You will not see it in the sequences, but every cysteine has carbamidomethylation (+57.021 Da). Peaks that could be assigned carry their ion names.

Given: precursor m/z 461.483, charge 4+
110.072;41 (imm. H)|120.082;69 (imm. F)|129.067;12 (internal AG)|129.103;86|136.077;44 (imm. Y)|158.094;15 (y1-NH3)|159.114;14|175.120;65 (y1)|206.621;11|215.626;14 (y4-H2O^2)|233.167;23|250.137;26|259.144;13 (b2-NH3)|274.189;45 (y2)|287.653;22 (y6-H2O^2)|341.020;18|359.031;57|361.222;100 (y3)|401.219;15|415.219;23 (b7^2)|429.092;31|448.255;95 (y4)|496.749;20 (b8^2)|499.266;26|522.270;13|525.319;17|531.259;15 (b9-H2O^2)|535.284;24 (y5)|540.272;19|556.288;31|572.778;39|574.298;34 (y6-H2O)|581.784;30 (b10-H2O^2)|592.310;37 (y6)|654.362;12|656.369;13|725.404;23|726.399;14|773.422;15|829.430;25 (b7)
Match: KFLDTSHYSTAGSSSVR (confident, 99%)
Modifications: none | Share of listed intensity explained: 60% | Cleavages seen: 8 of 16 | Protein match: Exocyst complex component 4 (EXOC4, Q96A65) | Residues: 240-256 | Measured neutral mass: 1841.903 Da | Order taken from the database: K1-H7, S9-A11

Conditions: The material is from Homo sapiens. Enzyme: trypsin. Tandem mass spectra were obtained by HCD.